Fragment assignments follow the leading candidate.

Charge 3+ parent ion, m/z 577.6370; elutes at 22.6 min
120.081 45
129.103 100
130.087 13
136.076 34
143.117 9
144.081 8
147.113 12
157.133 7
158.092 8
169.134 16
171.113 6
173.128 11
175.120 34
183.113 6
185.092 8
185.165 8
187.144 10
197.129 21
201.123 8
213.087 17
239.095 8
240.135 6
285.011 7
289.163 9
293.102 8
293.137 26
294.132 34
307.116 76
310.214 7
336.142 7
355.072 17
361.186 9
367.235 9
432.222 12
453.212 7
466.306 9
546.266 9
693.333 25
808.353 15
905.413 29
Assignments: 175.120 is y1; 361.186 is y3; 432.222 is y4; 546.266 is y5; 693.333 is y6; 808.353 is y7; 905.413 is y8; 453.212 is y8++; 158.092 is y1-NH3; 310.214 is internal PVI; 367.235 is internal PVIG; 466.306 is internal PVIGV; 120.081 is immonium F
Top candidate: MKPVIGVTPDFNAGER, probability 90%
Formula: C76H123N21O23S | Matched intensity: 31% | Bonds covered: 7 of 15 | Precursor neutral mass: 1729.889 Da | Residues the ladder does not order: M1-T8, G14-E15

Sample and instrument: Origin (species): Nitrospira moscoviensis. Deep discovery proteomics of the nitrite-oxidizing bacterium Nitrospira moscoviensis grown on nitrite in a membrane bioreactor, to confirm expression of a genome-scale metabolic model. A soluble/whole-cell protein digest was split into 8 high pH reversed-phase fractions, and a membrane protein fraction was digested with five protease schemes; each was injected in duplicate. The sample: strain: M-1; genome: NZ_CP011801.1; material: cells; medium: NOB mineral salts medium with nitrite; setting: membrane bioreactor, steady state; extract: membrane protein fraction (DDM solubilised). enzyme=trypsin. Source instrument: Q Exactive.